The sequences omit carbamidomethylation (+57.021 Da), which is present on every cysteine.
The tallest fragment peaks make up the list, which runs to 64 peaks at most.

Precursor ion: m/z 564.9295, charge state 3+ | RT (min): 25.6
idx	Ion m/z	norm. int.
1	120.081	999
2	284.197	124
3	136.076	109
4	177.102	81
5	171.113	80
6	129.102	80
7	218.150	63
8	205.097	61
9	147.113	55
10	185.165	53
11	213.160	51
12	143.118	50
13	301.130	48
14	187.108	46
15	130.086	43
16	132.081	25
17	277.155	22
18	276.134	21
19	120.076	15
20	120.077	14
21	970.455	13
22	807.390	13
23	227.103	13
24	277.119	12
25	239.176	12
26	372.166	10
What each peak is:
- 120.08: Imm-F
- 129.10: y1-H2O+
- 130.09: y1-NH3+
- 136.08: Imm-Y
- 147.11: y1+
- 177.10: a2+
- 205.10: b2+
- 218.15: y2+
- 227.10: internal PE
- 276.13: internal GFA
- 277.12: internal EF
- 301.13: internal YH
- 372.17: internal AYH
- 807.39: y7+
- 970.46: y8+
Match: FGFAYHYSPEFEAK (probable, 90%)
Calculated monoisotopic mass: 1691.7620 Da
Share of listed intensity explained: 77%
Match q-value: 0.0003
Precursor neutral mass: 1691.767 Da

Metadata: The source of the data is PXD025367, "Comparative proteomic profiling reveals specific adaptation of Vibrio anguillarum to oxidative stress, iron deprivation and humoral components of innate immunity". Derived from Vibrio anguillarum. The proteins had been digested by trypsin. Tandem mass spectra were obtained on Q Exactive by means of HCD fragmentation.